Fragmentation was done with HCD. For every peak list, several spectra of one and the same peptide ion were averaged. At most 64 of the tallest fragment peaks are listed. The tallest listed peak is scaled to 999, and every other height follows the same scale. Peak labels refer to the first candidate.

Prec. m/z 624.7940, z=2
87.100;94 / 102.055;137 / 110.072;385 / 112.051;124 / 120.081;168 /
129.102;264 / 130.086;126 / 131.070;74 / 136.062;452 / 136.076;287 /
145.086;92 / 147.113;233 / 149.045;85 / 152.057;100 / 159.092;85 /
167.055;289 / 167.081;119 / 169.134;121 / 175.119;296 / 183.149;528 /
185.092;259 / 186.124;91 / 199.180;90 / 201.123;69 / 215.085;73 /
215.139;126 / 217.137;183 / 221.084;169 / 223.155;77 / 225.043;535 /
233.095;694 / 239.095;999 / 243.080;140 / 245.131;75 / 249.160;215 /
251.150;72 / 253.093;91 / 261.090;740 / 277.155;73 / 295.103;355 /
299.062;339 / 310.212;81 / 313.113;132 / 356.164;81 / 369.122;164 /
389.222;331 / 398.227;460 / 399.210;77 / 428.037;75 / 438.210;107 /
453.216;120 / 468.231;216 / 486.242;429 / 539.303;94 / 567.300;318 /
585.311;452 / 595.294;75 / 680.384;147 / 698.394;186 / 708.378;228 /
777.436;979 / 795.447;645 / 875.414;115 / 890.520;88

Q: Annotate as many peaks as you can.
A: 777.436 [y_7-H3PO4] | 261.090 [b_2] | 233.095 [a_2] | 486.242 [y_8-NH3++] | 110.072 [imm(H)] | 389.222 [y_7-H3PO4++] | 567.300 [y_5-H3PO4] | 175.119 [y_1] | 468.231 [y_4-H3PO4] | 680.384 [y_6-H3PO4] | 243.080 [b_2-H2O] | 102.055 [a_1] | 453.216 [b_4-H2O] | 875.414 [y_7] | 438.210 [y_7++] | 890.520 [y_8-H3PO4] | 356.164 [b_3-H2O] | 310.212 [int. PLV] | 399.210 [y_3]

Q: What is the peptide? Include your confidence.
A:
1. EMLPLVS(ph)SHR [good, 95%]

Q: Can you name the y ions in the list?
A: y1, y3 and y7.

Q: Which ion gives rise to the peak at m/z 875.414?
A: m/z 875.414 is identified as y_7, representing the last 7 residues (PLVSSHR), charge 1+.